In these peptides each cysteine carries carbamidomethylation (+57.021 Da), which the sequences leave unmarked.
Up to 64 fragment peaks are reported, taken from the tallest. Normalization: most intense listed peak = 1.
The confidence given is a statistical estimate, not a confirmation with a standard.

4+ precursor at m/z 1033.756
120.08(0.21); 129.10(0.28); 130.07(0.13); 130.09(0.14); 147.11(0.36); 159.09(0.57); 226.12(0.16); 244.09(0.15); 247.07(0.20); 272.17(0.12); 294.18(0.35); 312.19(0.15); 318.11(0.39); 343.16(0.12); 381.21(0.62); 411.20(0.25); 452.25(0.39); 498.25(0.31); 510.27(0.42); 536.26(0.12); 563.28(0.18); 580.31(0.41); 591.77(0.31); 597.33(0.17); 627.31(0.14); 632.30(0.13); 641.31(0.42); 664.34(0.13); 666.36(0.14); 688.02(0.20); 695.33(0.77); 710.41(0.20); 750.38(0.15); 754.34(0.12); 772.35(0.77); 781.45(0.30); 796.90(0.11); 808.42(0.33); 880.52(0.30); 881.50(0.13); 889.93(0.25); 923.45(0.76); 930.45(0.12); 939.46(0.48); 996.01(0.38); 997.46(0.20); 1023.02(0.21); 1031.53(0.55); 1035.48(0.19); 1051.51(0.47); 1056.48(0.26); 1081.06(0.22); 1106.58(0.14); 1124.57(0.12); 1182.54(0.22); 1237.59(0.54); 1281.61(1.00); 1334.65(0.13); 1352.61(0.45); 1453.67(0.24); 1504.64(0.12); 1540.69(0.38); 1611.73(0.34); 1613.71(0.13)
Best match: SKDSPAGEPQGQVPLTADVLAVSSSVASTDWQDIDQASFK (99%)
Chemical formula: C178H279N47O66; Calculated monoisotopic mass: 4130.9920 Da; Intensity explained: 79%; Cleavages seen: 25 of 39; Precursor neutral mass: 4130.995 Da; Order not fixed by the main ion series: S1-E8, P9-Q10, G11-Q12, P14-T16, A17-D18, S24-V26
Fragment ions:
120.08(0.21) F immonium; 129.10(0.28) y1-H2O; 130.07(0.13) none; 130.09(0.14) y1-NH3; 147.11(0.36) y1; 159.09(0.57) W immonium; 226.12(0.16) internal PQ; 244.09(0.15) internal QD; 247.07(0.20) none; 272.17(0.12) none; 294.18(0.35) y2; 312.19(0.15) internal PLT; 318.11(0.39) none; 343.16(0.12) none; 381.21(0.62) y3; 411.20(0.25) internal PQGQ; 452.25(0.39) y4; 498.25(0.31) internal PLTAD; 510.27(0.42) internal PQGQV; 536.26(0.12) none; 563.28(0.18) y5-NH3; 580.31(0.41) y5; 591.77(0.31) b12²⁺; 597.33(0.17) internal PLTADV; 627.31(0.14) none; 632.30(0.13) b13-H2O²⁺; 641.31(0.42) b13²⁺; 664.34(0.13) none; 666.36(0.14) none; 688.02(0.20) none; 695.33(0.77) y6; 710.41(0.20) none; 750.38(0.15) none; 754.34(0.12) b8-H2O; 772.35(0.77) b8; 781.45(0.30) none; 796.90(0.11) b16²⁺; 808.42(0.33) y7; 880.52(0.30) none; 881.50(0.13) none; 889.93(0.25) b18²⁺; 923.45(0.76) y8; 930.45(0.12) b19-H2O²⁺; 939.46(0.48) b19²⁺; 996.01(0.38) b20²⁺; 997.46(0.20) b10; 1023.02(0.21) none; 1031.53(0.55) b21²⁺; 1035.48(0.19) none; 1051.51(0.47) y9; 1056.48(0.26) none; 1081.06(0.22) b22²⁺; 1106.58(0.14) none; 1124.57(0.12) b23²⁺; 1182.54(0.22) b12; 1237.59(0.54) y10; 1281.61(1.00) b13; 1334.65(0.13) none; 1352.61(0.45) y11; 1453.67(0.24) y12; 1504.64(0.12) none; 1540.69(0.38) y13; 1611.73(0.34) y14; 1613.71(0.13) none

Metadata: This one is from Homo sapiens. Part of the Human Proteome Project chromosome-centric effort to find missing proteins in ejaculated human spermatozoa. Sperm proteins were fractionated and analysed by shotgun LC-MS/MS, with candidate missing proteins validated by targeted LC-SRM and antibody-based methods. Recorded for this sample: material: ejaculated spermatozoa. The peptides result from digestion with trypsin. Fragment ions were generated by HCD.